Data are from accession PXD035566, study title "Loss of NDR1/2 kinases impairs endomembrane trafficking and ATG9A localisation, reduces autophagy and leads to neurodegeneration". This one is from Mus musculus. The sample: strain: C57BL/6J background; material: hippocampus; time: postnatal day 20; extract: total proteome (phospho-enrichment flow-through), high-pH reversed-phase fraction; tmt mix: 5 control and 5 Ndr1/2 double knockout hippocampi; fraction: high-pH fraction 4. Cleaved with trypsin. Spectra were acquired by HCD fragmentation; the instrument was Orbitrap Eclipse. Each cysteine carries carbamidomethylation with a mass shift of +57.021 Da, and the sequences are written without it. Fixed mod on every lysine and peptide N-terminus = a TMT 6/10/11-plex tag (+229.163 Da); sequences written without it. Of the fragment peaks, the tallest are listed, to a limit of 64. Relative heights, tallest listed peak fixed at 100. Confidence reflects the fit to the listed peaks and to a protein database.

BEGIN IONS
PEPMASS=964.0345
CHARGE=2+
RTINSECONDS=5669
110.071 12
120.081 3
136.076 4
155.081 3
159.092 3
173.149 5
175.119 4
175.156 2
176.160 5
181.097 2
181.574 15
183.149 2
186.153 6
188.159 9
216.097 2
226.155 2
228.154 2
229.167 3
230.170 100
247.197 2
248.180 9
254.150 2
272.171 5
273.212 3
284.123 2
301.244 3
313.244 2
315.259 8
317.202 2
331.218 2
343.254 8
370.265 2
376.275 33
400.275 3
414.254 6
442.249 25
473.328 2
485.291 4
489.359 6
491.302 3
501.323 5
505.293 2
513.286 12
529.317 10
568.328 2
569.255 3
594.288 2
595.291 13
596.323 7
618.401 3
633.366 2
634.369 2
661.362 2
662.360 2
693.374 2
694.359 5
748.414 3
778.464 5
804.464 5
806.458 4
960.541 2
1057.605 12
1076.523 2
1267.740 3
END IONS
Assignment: PDAM(ox)PLPGVGEELK
Certainty: almost certain, 99%
Other possibilities: none
Modifications: oxidation on M4
Calculated monoisotopic mass: 1926.0538 Da
Matched intensity: 54%
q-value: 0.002
Protein match: S-adenosylhomocysteine hydrolase-like protein 1 (Ahcyl1, Q80SW1)
Position in protein: 4-17
Species: Mus musculus
Observed mass: 1926.054 Da
Cleavage: one end was not made by the enzyme
Order taken from the database: P1-D2, P5-L6, P7-V9, G10-E11
Ion assignments: 230.170 -> tag ion; 254.150 -> internal-PGV; 376.275 -> y1; 414.254 -> a2; 442.249 -> b2; 485.291 -> a3; 489.359 -> y2; 513.286 -> b3; 569.255 -> internal-PGVGEE; 596.323 -> b4-CH4SO; 618.401 -> y3; 634.369 -> y10²⁺; 693.374 -> b5-CH4SO; 804.464 -> y5; 806.458 -> b6-CH4SO; 1057.605 -> y8; 1267.740 -> y10